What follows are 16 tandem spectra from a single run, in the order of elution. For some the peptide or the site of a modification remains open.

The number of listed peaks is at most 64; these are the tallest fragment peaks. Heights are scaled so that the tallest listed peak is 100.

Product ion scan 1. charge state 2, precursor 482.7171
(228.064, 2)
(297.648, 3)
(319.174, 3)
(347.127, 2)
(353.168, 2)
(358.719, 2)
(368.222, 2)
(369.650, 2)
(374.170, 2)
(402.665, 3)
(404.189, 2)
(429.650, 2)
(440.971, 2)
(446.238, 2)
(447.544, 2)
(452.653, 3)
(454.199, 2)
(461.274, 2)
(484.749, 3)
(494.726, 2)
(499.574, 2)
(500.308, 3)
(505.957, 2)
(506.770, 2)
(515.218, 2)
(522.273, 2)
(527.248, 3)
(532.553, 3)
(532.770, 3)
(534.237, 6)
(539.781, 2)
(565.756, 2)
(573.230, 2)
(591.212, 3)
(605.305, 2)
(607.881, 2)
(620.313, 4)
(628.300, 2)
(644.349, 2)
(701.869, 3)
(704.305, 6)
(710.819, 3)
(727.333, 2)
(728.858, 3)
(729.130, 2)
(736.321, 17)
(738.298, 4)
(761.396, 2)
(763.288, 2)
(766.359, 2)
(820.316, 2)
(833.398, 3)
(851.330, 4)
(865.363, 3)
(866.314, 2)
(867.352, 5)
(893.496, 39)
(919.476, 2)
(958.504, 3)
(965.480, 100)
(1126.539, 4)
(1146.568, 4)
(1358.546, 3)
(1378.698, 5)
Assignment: none found

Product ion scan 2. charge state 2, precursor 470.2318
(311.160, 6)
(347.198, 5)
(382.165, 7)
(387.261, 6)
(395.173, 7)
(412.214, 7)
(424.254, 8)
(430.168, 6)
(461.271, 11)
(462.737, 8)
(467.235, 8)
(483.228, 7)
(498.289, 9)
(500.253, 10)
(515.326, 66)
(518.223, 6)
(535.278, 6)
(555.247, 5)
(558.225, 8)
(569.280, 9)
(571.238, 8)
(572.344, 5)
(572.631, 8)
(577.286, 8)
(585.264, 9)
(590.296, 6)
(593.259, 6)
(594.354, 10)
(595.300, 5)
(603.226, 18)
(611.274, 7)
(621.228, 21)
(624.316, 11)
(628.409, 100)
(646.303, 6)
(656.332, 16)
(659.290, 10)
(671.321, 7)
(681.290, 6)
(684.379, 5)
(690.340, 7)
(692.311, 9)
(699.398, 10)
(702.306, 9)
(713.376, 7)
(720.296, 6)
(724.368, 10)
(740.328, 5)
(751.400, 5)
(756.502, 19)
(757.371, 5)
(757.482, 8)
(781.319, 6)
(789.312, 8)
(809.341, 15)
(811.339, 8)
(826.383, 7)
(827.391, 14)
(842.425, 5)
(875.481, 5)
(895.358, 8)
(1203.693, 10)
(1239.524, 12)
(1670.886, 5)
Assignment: not identified

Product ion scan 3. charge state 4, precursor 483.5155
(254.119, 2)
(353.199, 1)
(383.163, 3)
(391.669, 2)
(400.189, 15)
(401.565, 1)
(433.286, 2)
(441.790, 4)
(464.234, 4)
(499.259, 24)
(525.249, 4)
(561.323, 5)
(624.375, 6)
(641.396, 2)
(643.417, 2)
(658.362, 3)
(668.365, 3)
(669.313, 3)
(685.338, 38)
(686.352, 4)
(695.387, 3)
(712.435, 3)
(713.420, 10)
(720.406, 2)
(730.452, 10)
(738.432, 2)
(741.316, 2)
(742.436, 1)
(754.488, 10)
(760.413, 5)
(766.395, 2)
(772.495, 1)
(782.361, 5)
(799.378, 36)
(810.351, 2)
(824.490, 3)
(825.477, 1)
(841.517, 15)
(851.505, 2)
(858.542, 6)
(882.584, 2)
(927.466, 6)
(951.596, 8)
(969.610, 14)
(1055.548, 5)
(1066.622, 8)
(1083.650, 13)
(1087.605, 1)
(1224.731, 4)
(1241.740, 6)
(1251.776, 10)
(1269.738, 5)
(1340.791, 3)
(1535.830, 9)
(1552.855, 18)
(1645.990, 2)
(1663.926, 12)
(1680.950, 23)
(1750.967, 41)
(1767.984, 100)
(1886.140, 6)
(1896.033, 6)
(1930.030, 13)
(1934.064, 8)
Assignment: no confident match

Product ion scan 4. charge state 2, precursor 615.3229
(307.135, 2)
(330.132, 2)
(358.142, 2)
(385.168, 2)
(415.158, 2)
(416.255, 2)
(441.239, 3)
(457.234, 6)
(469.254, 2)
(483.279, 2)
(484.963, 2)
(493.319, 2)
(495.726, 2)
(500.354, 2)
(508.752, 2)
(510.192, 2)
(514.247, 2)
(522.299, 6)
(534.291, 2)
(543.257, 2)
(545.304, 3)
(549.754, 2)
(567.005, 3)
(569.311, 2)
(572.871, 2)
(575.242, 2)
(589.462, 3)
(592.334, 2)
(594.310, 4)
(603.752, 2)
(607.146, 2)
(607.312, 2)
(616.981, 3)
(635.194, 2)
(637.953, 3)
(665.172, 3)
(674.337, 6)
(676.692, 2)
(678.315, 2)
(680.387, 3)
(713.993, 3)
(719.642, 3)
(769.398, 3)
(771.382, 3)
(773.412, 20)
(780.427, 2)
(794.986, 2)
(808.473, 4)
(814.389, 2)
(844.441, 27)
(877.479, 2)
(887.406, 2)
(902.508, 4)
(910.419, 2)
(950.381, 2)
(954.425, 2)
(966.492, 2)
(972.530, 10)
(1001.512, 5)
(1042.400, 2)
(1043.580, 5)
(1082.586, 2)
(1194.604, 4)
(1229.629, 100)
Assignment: DAAKAVEEQLR
P(correct): 99%
Share of listed intensity explained: 59%
Explained peaks: y(3) = 416.26 | b(5) = 457.23 | y(9)++ = 522.30 | y(4) = 545.30 | y(5) = 674.34 | y(6) = 773.41 | b(8) = 814.39 | y(7) = 844.44 | y(8) = 972.53 | y(9) = 1043.58 | precursor = 1229.63

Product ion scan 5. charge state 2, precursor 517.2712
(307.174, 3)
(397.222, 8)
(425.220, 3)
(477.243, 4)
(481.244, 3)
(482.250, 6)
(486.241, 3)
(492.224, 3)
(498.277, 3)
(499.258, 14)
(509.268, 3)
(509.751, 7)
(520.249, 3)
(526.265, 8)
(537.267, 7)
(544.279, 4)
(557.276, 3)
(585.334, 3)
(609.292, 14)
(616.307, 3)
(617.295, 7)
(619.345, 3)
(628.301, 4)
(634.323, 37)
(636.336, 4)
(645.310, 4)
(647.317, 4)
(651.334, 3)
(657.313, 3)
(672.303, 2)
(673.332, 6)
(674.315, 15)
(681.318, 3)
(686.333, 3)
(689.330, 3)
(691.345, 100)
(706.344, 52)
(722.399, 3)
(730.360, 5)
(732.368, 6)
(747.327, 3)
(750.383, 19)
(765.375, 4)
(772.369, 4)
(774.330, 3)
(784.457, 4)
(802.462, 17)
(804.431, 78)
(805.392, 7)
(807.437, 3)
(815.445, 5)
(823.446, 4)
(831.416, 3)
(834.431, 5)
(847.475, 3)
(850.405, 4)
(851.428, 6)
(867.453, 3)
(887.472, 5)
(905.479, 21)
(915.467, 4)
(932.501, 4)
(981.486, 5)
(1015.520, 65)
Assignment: QTIGPRNTF
P(correct): 98%
Share of listed intensity explained: 48%
Explained peaks: int(GPRN) = 425.22 | y(4)-NH3 = 520.25 | y(4) = 537.27 | y(5)-H2O = 616.31 | y(5)-NH3 = 617.30 | y(5) = 634.32 | b(6)-NH3 = 636.34 | y(6)-H2O = 673.33 | y(6)-NH3 = 674.32 | y(6) = 691.35 | b(7)-NH3 = 750.38 | y(7) = 804.43 | b(8)-NH3 = 851.43 | y(8)-H2O = 887.47 | y(8) = 905.48

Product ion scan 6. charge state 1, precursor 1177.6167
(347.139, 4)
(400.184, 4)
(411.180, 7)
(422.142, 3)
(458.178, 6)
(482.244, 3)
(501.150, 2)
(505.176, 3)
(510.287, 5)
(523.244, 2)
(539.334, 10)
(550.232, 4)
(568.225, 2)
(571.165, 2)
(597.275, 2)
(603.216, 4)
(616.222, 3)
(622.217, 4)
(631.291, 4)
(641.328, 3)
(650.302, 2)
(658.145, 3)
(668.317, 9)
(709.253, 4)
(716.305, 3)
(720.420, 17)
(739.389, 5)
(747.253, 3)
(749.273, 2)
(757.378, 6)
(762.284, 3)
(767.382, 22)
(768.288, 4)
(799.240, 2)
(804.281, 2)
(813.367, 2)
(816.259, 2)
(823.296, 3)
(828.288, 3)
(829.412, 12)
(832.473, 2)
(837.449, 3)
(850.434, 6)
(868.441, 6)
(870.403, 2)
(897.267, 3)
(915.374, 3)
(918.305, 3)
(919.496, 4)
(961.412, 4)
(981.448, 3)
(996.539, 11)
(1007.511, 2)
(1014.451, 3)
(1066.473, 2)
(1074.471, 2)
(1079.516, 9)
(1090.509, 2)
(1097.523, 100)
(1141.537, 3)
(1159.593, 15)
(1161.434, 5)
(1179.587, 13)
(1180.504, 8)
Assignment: EEAQPIVTKY
P(correct): 90%
Share of listed intensity explained: 27%
Explained peaks: b(4) = 458.18 | y(4) = 510.29 | b(6)-H2O = 650.30 | b(6) = 668.32 | y(6) = 720.42 | a(7) = 739.39 | b(7) = 767.38 | b(8)-H2O = 850.43 | b(8) = 868.44 | y(8) = 919.50 | b(9) = 996.54 | precursor-H2O = 1159.59

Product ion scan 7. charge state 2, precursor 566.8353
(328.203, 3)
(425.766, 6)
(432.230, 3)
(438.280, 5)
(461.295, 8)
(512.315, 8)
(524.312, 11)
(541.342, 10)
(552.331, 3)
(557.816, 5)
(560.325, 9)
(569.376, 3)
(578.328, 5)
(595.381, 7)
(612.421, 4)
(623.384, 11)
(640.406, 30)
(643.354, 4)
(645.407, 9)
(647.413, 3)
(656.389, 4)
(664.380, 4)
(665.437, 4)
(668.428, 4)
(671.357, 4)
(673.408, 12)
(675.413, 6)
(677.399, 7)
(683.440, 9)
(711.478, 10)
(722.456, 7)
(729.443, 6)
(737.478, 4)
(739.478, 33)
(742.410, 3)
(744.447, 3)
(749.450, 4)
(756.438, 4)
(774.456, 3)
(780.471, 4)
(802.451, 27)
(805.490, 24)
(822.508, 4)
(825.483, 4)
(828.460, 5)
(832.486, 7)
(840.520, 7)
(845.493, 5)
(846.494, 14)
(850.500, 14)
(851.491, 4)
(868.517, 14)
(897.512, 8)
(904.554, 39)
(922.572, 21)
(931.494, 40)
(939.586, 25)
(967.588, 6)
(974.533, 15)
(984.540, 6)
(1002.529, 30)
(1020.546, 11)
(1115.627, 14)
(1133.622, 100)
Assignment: EVVKKVNAVF
P(correct): 95%
Share of listed intensity explained: 21%
Explained peaks: b(6)-H2O = 665.44 | y(6) = 677.40 | b(6) = 683.44 | y(7) = 805.49 | a(8) = 840.52 | b(8)-H2O = 850.50 | b(8)-NH3 = 851.49 | b(8) = 868.52 | y(8) = 904.55 | a(9) = 939.59 | b(9) = 967.59

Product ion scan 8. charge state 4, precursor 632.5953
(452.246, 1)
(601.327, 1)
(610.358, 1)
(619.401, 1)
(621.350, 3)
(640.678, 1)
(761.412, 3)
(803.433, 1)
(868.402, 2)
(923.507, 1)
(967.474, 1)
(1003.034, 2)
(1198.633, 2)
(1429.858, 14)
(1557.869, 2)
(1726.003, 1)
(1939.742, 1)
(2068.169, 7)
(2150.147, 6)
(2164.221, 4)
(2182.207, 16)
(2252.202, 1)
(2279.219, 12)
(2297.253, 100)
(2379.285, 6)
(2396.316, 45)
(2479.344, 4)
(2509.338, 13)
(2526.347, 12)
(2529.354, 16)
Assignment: MVDNWRPAQPLKNRQIKASFK
P(correct): 90%
Share of listed intensity explained: 75%
Explained peaks: y(4) = 452.25 | y(10)++ = 610.36 | y(20)++ = 1198.63 | y(12) = 1429.86 | y(13) = 1557.87 | y(15) = 1726.00 | y(17) = 2068.17 | y(18)-H2O = 2164.22 | y(18) = 2182.21 | y(19)-H2O = 2279.22 | y(19) = 2297.25 | y(20)-NH3 = 2379.29 | y(20) = 2396.32

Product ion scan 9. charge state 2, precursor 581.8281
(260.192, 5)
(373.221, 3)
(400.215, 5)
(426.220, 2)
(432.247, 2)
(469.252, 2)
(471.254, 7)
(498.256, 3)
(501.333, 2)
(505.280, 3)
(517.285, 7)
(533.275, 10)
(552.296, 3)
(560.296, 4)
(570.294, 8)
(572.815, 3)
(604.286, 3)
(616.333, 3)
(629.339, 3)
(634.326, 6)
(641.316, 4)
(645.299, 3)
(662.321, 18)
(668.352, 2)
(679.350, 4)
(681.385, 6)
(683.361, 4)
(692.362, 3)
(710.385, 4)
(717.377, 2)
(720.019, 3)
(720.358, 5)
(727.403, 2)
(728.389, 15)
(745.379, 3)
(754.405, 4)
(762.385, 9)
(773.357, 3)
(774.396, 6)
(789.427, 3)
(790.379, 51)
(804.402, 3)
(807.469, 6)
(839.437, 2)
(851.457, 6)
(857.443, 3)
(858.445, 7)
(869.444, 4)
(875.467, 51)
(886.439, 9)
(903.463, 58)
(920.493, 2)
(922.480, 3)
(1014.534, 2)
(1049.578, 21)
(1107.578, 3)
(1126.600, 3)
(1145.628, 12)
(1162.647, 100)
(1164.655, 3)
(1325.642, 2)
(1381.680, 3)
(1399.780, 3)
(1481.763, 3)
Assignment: TRFQEQLKL
P(correct): 80%
Explained peaks: y(2) = 260.19 | y(4) = 501.33 | a(4) = 505.28 | b(4) = 533.28 | precursor-H2O++ = 572.82 | a(5) = 634.33 | b(5)-NH3 = 645.30 | b(5) = 662.32 | a(6) = 762.39 | b(6)-NH3 = 773.36 | b(6) = 790.38 | a(7) = 875.47 | b(7)-NH3 = 886.44 | b(7) = 903.46 | b(8)-NH3 = 1014.53 | precursor = 1162.65

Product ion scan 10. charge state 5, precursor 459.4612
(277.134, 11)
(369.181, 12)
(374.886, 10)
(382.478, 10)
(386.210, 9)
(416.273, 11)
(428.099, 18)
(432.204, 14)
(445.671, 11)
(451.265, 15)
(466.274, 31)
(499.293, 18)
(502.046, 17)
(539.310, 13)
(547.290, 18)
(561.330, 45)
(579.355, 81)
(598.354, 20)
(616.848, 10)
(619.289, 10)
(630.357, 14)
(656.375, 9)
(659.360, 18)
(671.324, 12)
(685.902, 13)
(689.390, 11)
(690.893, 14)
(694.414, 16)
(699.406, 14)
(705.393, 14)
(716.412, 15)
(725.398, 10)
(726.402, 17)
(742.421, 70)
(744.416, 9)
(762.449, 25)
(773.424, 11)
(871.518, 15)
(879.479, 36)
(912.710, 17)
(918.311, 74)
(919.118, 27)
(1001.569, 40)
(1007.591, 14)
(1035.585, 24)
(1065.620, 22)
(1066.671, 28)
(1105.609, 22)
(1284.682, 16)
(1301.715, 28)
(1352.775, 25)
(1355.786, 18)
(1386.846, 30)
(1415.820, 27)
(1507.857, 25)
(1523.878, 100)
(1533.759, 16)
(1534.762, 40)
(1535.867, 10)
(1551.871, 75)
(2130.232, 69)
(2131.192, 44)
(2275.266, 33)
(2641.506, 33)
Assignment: QRTIVIRRDYLHYIRKY
P(correct): 99%
Share of listed intensity explained: 37%
Explained peaks: b(3)-NH3 = 369.18 | b(3) = 386.21 | y(3) = 466.27 | b(4) = 499.29 | b(9)-NH3++ = 561.33 | y(4) = 579.36 | b(5) = 598.35 | b(6)-NH3 = 694.41 | b(11)-NH3++ = 699.41 | y(5)-NH3 = 725.40 | y(5) = 742.42 | y(6) = 879.48 | b(10)-NH3 = 1284.68 | b(10) = 1301.72 | a(12) = 1523.88 | b(12) = 1551.87

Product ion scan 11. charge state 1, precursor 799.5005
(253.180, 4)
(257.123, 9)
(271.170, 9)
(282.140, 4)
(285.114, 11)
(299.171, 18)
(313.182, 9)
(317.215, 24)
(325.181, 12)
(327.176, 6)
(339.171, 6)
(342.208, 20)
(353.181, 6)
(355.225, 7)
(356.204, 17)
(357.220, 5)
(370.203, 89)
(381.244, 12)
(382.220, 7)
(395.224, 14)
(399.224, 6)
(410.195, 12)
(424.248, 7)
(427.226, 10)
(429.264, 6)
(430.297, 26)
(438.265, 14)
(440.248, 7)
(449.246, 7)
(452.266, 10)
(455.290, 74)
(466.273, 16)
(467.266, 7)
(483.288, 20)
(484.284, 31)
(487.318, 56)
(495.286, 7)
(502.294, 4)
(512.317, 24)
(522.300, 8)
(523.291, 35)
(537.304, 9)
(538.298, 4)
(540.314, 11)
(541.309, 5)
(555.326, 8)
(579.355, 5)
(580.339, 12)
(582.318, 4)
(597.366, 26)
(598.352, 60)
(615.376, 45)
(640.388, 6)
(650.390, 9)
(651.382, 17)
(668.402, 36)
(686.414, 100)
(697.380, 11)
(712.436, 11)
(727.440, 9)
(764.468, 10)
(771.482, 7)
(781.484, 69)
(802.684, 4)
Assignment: IAQGIGKL
P(correct): 99%
Share of listed intensity explained: 64%
Explained peaks: int(AQG) = 257.12 | int(QGI) = 299.17 | b(3) = 313.18 | y(3) = 317.22 | a(4) = 342.21 | b(4)-NH3 = 353.18 | b(4) = 370.20 | y(4) = 430.30 | a(5) = 455.29 | b(5) = 483.29 | y(5) = 487.32 | a(6) = 512.32 | b(6)-H2O = 522.30 | b(6) = 540.31 | b(6) 13C = 541.31 | y(6)-NH3 = 598.35 | y(6) = 615.38 | b(7)-H2O = 650.39 | b(7)-NH3 = 651.38 | b(7) = 668.40 | y(7) = 686.41 | precursor-H2O = 781.48

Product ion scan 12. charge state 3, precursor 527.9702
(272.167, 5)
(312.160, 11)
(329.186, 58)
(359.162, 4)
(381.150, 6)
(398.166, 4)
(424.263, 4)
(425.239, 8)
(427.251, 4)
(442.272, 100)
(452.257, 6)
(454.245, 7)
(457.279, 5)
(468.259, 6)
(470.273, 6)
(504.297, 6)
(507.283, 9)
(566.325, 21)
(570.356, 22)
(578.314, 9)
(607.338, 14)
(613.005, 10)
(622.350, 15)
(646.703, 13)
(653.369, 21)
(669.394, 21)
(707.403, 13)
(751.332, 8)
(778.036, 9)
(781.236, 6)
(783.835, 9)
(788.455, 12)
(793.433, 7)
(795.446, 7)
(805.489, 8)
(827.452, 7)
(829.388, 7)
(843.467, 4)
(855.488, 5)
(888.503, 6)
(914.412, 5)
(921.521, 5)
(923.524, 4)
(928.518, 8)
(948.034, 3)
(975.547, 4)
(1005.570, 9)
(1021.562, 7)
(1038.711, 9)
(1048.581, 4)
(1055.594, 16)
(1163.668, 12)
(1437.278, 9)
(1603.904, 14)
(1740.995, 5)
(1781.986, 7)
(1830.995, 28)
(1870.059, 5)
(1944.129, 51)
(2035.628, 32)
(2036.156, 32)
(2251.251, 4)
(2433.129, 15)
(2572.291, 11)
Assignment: no reliable match

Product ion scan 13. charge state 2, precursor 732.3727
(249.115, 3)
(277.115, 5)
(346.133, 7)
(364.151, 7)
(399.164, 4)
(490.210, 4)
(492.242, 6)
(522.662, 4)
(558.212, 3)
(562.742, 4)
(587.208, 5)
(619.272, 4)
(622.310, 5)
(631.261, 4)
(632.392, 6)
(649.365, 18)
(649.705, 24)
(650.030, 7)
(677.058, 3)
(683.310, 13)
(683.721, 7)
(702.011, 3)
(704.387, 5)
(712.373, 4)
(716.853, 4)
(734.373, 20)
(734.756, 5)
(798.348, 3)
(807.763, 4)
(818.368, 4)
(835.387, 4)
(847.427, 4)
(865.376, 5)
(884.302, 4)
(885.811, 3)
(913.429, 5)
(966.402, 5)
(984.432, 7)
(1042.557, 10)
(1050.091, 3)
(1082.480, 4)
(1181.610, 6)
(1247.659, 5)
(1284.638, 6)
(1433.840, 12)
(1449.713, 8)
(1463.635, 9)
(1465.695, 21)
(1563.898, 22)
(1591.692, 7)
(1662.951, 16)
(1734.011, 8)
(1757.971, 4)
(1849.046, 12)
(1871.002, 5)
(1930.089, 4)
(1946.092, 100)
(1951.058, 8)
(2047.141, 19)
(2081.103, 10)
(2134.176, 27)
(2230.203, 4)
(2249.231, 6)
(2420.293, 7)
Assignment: no reliable match

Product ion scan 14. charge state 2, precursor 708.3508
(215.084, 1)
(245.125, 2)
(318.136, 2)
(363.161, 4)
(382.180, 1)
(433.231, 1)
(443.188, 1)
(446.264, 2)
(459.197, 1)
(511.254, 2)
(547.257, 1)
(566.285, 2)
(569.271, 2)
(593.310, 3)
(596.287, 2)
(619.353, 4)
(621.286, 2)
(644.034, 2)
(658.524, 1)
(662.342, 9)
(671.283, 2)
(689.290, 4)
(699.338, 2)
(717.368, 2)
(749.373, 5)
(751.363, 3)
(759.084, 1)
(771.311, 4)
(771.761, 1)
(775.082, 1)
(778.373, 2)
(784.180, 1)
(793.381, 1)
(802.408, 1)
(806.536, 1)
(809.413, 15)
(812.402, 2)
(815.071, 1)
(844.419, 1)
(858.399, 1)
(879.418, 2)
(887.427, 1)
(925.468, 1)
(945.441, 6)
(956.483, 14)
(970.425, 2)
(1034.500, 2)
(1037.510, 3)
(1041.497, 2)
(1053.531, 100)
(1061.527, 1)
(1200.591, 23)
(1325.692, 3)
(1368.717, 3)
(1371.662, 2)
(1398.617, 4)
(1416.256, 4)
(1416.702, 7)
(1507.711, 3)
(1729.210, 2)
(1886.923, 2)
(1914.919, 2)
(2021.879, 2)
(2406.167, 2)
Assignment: NTFPFFSEGITR
P(correct): 98%
Share of listed intensity explained: 60%
Explained peaks: int(FP) = 245.13 | b(3) = 363.16 | int(FFS) = 382.18 | b(4)-NH3 = 443.19 | y(4) = 446.26 | y(6) = 662.34 | precursor-H2O++ = 699.34 | y(7) = 809.41 | y(8) = 956.48 | b(8) = 970.43 | y(9) = 1053.53 | y(10) = 1200.59

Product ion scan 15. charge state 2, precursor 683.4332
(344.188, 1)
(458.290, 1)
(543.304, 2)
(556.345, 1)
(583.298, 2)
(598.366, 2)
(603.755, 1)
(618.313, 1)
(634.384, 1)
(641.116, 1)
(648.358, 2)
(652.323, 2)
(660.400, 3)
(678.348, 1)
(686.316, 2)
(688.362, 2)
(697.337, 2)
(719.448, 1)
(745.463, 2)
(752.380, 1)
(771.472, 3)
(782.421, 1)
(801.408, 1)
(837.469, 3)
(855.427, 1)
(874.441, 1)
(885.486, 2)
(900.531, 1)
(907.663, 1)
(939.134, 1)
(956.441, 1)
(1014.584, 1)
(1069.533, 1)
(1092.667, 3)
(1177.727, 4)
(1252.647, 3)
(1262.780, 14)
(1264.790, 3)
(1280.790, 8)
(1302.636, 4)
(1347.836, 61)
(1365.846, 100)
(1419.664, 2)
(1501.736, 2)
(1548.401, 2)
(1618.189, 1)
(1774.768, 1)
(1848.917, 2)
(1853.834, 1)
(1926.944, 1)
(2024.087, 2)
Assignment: none found

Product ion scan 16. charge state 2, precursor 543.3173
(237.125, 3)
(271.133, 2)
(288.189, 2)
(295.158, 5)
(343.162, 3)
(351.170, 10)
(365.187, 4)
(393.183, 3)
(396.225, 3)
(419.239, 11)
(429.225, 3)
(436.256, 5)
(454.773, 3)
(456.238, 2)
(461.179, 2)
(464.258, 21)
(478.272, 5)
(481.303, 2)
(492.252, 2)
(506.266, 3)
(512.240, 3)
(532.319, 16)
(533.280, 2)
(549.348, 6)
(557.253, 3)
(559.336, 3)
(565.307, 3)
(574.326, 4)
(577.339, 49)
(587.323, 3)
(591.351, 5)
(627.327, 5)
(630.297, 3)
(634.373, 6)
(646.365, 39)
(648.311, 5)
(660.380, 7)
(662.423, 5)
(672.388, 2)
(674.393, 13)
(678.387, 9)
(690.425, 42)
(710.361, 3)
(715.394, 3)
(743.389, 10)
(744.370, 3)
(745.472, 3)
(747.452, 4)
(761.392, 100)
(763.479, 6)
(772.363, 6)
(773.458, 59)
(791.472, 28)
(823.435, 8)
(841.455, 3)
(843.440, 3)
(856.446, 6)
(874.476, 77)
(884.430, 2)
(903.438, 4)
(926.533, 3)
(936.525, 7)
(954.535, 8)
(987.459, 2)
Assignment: VHNLLLTYL
P(correct): 95%
Share of listed intensity explained: 39%
Explained peaks: y(2) = 295.16 | b(3) = 351.17 | int(HNL) = 365.19 | b(4) = 464.26 | int(HNLL) = 478.27 | a(5) = 549.35 | b(5)-H2O = 559.34 | b(5) = 577.34 | a(6) = 662.42 | b(6) = 690.43 | a(7) = 763.48 | b(7)-H2O = 773.46 | b(7) = 791.47 | a(8) = 926.53 | b(8)-H2O = 936.53 | b(8) = 954.54

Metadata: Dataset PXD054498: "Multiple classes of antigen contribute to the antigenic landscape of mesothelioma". The biological source of the sample is Homo sapiens. Pleural effusion cells lysed; HLA class I complexes immunoprecipitated with W6/32 on Protein A resin, eluted with 10% acetic acid, filtered through a 5 kDa cutoff; Evosep One Whisper 20 SPD, timsTOF Pro 2 DDA with iRT peptides. Sample details: material: pleural effusion cells; clinical group: epithelioid malignant pleural mesothelioma; extract: HLA class I peptides (W6/32 immunoprecipitation). Which protease was used? None; the peptides were measured undigested. Recorded on Bruker Daltonics timsTOF series.